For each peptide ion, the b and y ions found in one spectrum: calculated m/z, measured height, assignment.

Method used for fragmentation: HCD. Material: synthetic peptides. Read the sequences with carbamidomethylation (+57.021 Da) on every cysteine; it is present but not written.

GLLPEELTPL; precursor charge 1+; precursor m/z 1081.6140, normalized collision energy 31
peak 853.467 / 729 = b8
peak 798.424 / 280 = y7
peak 752.419 / 410 = b7
peak 639.335 / 999 = b6
peak 510.292 / 80 = b5
peak 330.202 / 330 = y3
peak 284.197 / 310 = b3
peak 229.155 / 749 = y2
peak 171.113 / 110 = b2

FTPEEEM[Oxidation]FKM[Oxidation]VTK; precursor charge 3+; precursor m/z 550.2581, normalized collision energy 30
peak 1174.548 / 30 = y9
peak 1045.506 / 30 = y8
peak 916.463 / 30 = y7
peak 769.428 / 30 = y6
peak 751.831 / 40 = b12²⁺
peak 751.349 / 40 = y12²⁺
peak 700.825 / 999 = y11²⁺
peak 652.299 / 170 = y10²⁺
peak 622.359 / 40 = y5
peak 587.778 / 120 = y9²⁺
peak 523.256 / 30 = y8²⁺
peak 494.264 / 40 = y4
peak 347.229 / 30 = y3
peak 249.123 / 280 = b2
peak 248.160 / 110 = y2
peak 147.113 / 100 = y1

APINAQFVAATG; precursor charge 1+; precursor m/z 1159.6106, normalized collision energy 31
peak 983.531 / 190 = b10
peak 912.494 / 420 = b9
peak 841.457 / 709 = b8
peak 742.388 / 729 = b7
peak 595.320 / 669 = b6
peak 467.261 / 719 = b5
peak 396.224 / 999 = b4
peak 282.181 / 140 = b3
peak 169.097 / 180 = b2

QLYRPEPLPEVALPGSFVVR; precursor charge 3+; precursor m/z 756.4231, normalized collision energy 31
peak 1506.832 / 20 = b13
peak 1393.747 / 30 = b12
peak 1270.715 / 40 = y12
peak 1223.642 / 60 = b10
peak 1173.663 / 20 = y11
peak 1044.620 / 40 = y10
peak 1013.560 / 20 = y18²⁺
peak 997.547 / 270 = b8
peak 945.552 / 120 = y9
peak 874.515 / 110 = y8
peak 787.410 / 60 = b6
peak 761.430 / 999 = y7
peak 697.377 / 40 = b12²⁺
peak 664.378 / 80 = y6
peak 661.859 / 70 = b11²⁺
peak 635.861 / 10 = y12²⁺
peak 612.325 / 120 = b10²⁺
peak 607.356 / 30 = y5
peak 561.314 / 20 = b4
peak 547.803 / 30 = b9²⁺
peak 520.324 / 10 = y4
peak 499.277 / 30 = b8²⁺
peak 442.735 / 20 = b7²⁺
peak 437.761 / 20 = y8²⁺
peak 381.219 / 170 = y7²⁺
peak 242.150 / 30 = b2
peak 175.119 / 40 = y1

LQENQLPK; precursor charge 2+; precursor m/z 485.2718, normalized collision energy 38
peak 856.452 / 60 = y7
peak 728.394 / 200 = y6
peak 613.294 / 50 = b5
peak 599.351 / 90 = y5
peak 485.235 / 80 = b4
peak 371.193 / 10 = b3
peak 357.250 / 150 = y3
peak 244.166 / 999 = y2
peak 242.150 / 170 = b2
peak 147.113 / 290 = y1

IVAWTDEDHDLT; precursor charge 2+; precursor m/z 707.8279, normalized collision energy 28
peak 1301.564 / 60 = y11
peak 1202.496 / 569 = y10
peak 1182.506 / 30 = b10
peak 1131.459 / 230 = y9
peak 945.380 / 350 = y8
peak 844.332 / 120 = y7
peak 729.305 / 50 = y6
peak 648.299 / 20 = b11²⁺
peak 601.752 / 30 = y10²⁺
peak 600.262 / 50 = y5
peak 591.757 / 30 = b10²⁺
peak 571.324 / 20 = b5
peak 566.233 / 40 = y9²⁺
peak 485.235 / 90 = y4
peak 470.276 / 50 = b4
peak 284.197 / 390 = b3
peak 233.150 / 10 = y2
peak 213.160 / 999 = b2
peak 120.066 / 50 = y1

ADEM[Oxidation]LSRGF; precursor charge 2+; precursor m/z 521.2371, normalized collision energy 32
peak 970.430 / 100 = y8
peak 876.388 / 30 = b8
peak 855.403 / 250 = y7
peak 819.367 / 50 = b7
peak 726.360 / 420 = y6
peak 579.325 / 999 = y5
peak 576.233 / 10 = b5
peak 485.719 / 20 = y8²⁺
peak 466.241 / 929 = y4
peak 463.149 / 100 = b4
peak 438.698 / 20 = b8²⁺
peak 428.205 / 30 = y7²⁺
peak 379.209 / 170 = y3
peak 363.684 / 60 = y6²⁺
peak 316.114 / 220 = b3
peak 223.108 / 70 = y2
peak 187.071 / 340 = b2
peak 166.086 / 80 = y1

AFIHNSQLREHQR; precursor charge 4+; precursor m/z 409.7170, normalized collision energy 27
peak 709.374 / 20 = y11²⁺
peak 652.832 / 410 = y10²⁺
peak 584.302 / 649 = y9²⁺
peak 569.279 / 20 = y4
peak 527.281 / 140 = y8²⁺
peak 522.275 / 380 = y12³⁺
peak 483.765 / 30 = y7²⁺
peak 473.252 / 500 = y11³⁺
peak 440.236 / 30 = y3
peak 435.557 / 999 = y10³⁺
peak 419.736 / 90 = y6²⁺
peak 363.194 / 10 = y5²⁺
peak 351.856 / 10 = y8³⁺
peak 303.178 / 20 = y2
peak 219.113 / 70 = b2
peak 175.119 / 80 = y1

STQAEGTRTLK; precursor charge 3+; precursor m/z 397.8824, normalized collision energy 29
peak 875.495 / 307 = y8
peak 804.457 / 384 = y7
peak 675.415 / 596 = y6
peak 618.393 / 58 = y5
peak 552.804 / 135 = y10²⁺
peak 517.346 / 38 = y4
peak 502.280 / 384 = y9²⁺
peak 438.251 / 999 = y8²⁺
peak 402.732 / 250 = y7²⁺
peak 361.245 / 38 = y3
peak 338.211 / 307 = y6²⁺
peak 260.197 / 58 = y2
peak 189.087 / 384 = b2
peak 147.113 / 423 = y1

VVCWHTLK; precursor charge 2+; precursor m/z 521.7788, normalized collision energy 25
peak 943.482 / 100 = y7
peak 896.445 / 30 = b7
peak 844.413 / 999 = y6
peak 783.361 / 30 = b6
peak 684.383 / 210 = y5
peak 682.313 / 40 = b5
peak 498.303 / 80 = y4
peak 472.245 / 310 = y7²⁺
peak 422.710 / 440 = y6²⁺
peak 361.245 / 80 = y3
peak 359.175 / 120 = b3
peak 260.197 / 30 = y2
peak 199.144 / 300 = b2
peak 147.113 / 70 = y1

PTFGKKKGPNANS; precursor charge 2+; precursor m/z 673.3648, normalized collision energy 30
peak 1147.622 / 375 = y11
peak 1000.553 / 250 = y10
peak 815.437 / 500 = y8
peak 787.482 / 125 = b7
peak 687.342 / 250 = y7
peak 624.838 / 749 = y12²⁺
peak 620.844 / 749 = b12²⁺
peak 574.315 / 999 = y11²⁺
peak 563.822 / 375 = b11²⁺
peak 559.247 / 250 = y6
peak 531.293 / 250 = b5
peak 528.303 / 125 = b10²⁺
peak 199.108 / 250 = b2